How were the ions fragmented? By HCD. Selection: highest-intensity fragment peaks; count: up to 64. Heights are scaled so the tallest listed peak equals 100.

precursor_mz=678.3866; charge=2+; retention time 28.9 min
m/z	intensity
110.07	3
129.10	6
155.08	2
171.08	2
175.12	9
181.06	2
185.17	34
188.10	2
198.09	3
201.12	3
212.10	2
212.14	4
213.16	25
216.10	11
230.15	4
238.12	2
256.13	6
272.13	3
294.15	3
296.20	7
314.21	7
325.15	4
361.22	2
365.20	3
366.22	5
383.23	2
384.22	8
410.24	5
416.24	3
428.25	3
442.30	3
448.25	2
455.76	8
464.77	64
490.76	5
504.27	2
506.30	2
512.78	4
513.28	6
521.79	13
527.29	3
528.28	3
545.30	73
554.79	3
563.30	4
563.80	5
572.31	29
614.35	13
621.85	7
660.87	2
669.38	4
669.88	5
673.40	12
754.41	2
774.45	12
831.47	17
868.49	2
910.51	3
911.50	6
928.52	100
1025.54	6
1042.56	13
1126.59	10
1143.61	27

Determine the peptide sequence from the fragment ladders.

The 2+ precursor ion, m/z 678.3866, has neutral mass 1354.759 Da.

y series, C-terminal end first, starting from the mass of water plus a proton (19.018):
y1 175.12: +156.10 = R
y3 361.22: +186.10 = a gap that may be S + V (this step gives no order)
y4 448.25: +87.03 = S
y5 545.30: +97.05 = P
y6 673.40: +128.10 = K
y7 774.45: +101.05 = T
y8 831.47: +57.02 = G
y9 928.52: +97.05 = P
y10 1042.56: +114.04 = N
y11 1143.61: +101.05 = T
MH+ exceeds the last y ion by 212.16, corresponding to a gap that may be L/I + V (this step gives no order)

The b series goes from the N-terminus, and its starting value is a proton (1.007):
b2 213.16: +212.15 = a gap that may be L/I + V (this step gives no order)
b3 314.21: +101.05 = T
b4 428.25: +114.04 = N

Putting the steps together: {212.15}TNPGTKPS{186.10}R. This is not a full sequence.

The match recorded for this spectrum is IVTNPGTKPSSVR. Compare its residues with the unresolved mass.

212.15 Da is IV, whose residues add up to 212.152.
186.10 Da is SV, whose residues add up to 186.100.
Total: 1354.757 Da calculated, 1354.759 Da from the precursor.

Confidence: firm
Interpreted peaks: 155.08 (internal-PG), 175.12 (y1), 185.17 (a2), 188.10 (internal-TN-CO), 198.09 (internal-TN-H2O), 201.12 (internal-VT), 212.10 (internal-NP), 212.14 (internal-TK-H2O), 213.16 (b2), 216.10 (internal-TN), 230.15 (internal-TK), 238.12 (internal-PGT-H2O), 256.13 (internal-PGT), 272.13 (internal-PSS), 296.20 (b3-H2O), 314.21 (b3), 361.22 (y3), 384.22 (internal-PGTK), 410.24 (b4-H2O), 416.24 (y8²⁺), 428.25 (b4), 448.25 (y4), 455.76 (y9-H2O²⁺), 464.77 (y9²⁺), 512.78 (y10-H2O²⁺), 513.28 (y10-NH3²⁺), 521.79 (y10²⁺), 528.28 (y5-NH3), 545.30 (y5), 563.30 (y11-H2O²⁺), 563.80 (y11-NH3²⁺), 572.31 (y11²⁺), 621.85 (y12²⁺), 669.38 (precursor-H2O²⁺), 669.88 (precursor-H2O²⁺ isotope), 673.40 (y6), 774.45 (y7), 831.47 (y8), 910.51 (y9-H2O), 911.50 (y9-NH3), 928.52 (y9), 1025.54 (y10-NH3), 1042.56 (y10), 1126.59 (y11-NH3), 1143.61 (y11)